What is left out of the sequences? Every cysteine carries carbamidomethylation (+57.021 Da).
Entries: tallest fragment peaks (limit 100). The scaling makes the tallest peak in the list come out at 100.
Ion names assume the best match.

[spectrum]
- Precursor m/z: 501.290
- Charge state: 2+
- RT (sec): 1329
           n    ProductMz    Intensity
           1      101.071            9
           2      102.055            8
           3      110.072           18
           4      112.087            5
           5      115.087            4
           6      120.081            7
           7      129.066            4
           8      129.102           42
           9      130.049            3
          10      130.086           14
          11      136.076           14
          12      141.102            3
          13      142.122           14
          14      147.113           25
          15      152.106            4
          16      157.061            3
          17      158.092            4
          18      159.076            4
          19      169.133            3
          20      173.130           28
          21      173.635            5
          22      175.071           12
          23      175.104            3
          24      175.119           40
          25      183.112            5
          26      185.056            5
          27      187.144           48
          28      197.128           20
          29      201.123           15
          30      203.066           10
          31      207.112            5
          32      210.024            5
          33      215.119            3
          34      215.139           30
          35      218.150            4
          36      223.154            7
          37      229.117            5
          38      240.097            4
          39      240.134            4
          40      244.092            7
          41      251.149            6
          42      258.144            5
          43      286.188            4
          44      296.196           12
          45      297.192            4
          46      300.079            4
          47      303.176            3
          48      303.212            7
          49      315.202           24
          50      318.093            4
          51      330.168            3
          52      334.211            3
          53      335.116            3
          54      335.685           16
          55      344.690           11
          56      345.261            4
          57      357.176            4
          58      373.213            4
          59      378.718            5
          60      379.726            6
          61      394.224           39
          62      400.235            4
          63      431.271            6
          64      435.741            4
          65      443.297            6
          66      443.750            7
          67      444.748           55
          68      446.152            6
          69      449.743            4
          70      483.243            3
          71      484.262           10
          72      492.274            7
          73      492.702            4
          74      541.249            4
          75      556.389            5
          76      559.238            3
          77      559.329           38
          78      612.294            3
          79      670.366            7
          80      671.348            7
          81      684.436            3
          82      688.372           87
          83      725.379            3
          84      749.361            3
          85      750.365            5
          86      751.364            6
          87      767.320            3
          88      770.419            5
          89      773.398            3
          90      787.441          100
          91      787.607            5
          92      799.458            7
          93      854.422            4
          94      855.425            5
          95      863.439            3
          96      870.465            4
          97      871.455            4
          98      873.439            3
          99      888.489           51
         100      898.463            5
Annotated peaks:
y6 787.441
y5 688.372
y7++ 444.748
y7 888.489
a2 187.144
y1 175.119
y6++ 394.224
y4 559.329
b2 215.139
int. TV-CO 173.130
b2-H2O 197.128
y5-H2O++ 335.685
int. TV 201.123
b3-H2O 296.196
y5++ 344.690
imm Q 101.071
imm E 102.055
y2 303.212
y5-NH3 671.348
y5-H2O 670.366
y3 431.271
imm R-NH3 112.087
int. VE 229.117
int. TV-H2O 183.112
y6-NH3 770.419
y2-NH3 286.188
y7-H2O++ 435.741
y7-NH3 871.455
y1-NH3 158.092
int. VEQ 357.176
int. TVE 330.168
Top hit: ITVEQQKR
Posterior probability: 99%
Formula: C42H76N14O14
Monoisotopic mass: 1000.5665 Da
Explained intensity: 61%
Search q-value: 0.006
Protein match: Ras-related protein Rab-8A (Rab8a, P55258)
Neutral mass: 1000.565 Da

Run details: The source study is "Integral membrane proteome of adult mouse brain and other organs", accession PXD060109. Sample source (organism): Mus musculus. Experimental condition: genotype: wild type; material: bladder; extract: integral membrane fraction (carbonate-extracted); time: adult. Protein digestion was performed with trypsin.